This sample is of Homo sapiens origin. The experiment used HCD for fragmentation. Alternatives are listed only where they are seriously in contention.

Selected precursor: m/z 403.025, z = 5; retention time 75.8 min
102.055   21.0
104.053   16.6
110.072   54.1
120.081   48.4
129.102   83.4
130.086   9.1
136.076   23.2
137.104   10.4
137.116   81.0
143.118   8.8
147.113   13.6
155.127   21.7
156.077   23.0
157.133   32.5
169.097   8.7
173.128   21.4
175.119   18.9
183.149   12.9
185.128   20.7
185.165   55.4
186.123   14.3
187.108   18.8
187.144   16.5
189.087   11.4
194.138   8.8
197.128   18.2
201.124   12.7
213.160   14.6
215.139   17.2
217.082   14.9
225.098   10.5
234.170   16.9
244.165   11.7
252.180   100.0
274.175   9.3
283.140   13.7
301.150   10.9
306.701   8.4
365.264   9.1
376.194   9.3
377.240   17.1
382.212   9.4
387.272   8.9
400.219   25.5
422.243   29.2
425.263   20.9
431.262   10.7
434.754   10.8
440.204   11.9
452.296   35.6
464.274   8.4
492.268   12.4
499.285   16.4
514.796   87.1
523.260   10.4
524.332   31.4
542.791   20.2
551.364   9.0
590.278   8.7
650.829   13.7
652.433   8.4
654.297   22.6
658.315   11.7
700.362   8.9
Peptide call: IVDGKVVSETN[+0.9840]DTKVLRH
Confidence in the match: very likely, 90%
Monoisotopic mass: 2010.0746 Da
Bond coverage: 10 of 17
Neutral mass: 2010.089 Da
Residues the ladder does not order: I1-V2, D3-V6, S8-E9, T13-K14, L16-R17
Interpreted peaks:
102.055 → E immonium
110.072 → H immonium
156.077 → y(1)
185.165 → a(2)
213.160 → b(2)
301.150 → internal DGK
377.240 → y(6)^2
400.219 → internal VDGK
425.263 → y(3)
434.754 → y(7)^2
492.268 → y(8)^2
524.332 → y(4)
542.791 → y(9)^2
650.829 → y(11)^2
700.362 → y(12)^2